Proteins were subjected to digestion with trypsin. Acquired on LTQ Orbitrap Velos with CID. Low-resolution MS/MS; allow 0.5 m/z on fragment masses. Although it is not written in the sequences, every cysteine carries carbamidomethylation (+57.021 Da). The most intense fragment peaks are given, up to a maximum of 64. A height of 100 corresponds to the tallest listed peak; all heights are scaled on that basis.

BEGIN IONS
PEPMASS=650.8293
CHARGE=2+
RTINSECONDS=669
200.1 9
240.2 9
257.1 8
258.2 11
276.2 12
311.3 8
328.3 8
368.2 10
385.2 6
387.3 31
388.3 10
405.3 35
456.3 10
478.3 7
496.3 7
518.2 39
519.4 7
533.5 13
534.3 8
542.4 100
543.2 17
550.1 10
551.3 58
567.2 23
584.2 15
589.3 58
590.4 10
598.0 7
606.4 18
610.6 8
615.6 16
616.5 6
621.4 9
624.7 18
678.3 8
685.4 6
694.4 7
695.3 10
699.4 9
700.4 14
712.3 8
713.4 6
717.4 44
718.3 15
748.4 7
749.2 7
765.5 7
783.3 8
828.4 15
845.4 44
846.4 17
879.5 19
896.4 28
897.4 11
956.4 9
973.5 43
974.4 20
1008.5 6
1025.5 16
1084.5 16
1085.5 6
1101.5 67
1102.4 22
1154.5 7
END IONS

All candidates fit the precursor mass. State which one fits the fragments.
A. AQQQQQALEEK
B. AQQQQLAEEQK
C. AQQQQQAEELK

Option A. Number of matched b and y ions: 19 for A, 13 for B and 15 for C.

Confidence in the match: confident
Peak assignments: y2 276.2 | y3 405.3 | y4 518.2 | y5 589.3 | y6 717.4 | y7 845.4 | y8 973.5 | y9 1101.5 | y9(2+) 551.3 | y10(2+) 615.6 | b2 200.1 | b5 584.2 | b6 712.3 | b7 783.3 | b8 896.4 | b9 1025.5 | b10 1154.5 | y2-18 258.2 | y6-17 700.4 | y7-17 828.4 | y8-17 956.4 | y8-18(2+) 478.3 | y9-17 1084.5 | y9-18(2+) 542.4 | y10-18(2+) 606.4 | b5-17 567.2 | b6-18 694.4 | b6-17 695.3 | b8-17 879.5 | b9-17 1008.5 | y4 isotope 519.4 | y5 isotope 590.4 | y6 isotope 718.3 | y7 isotope 846.4 | b8 isotope 897.4 | y8 isotope 974.4 | y9-17 isotope 1085.5 | y9 isotope 1102.4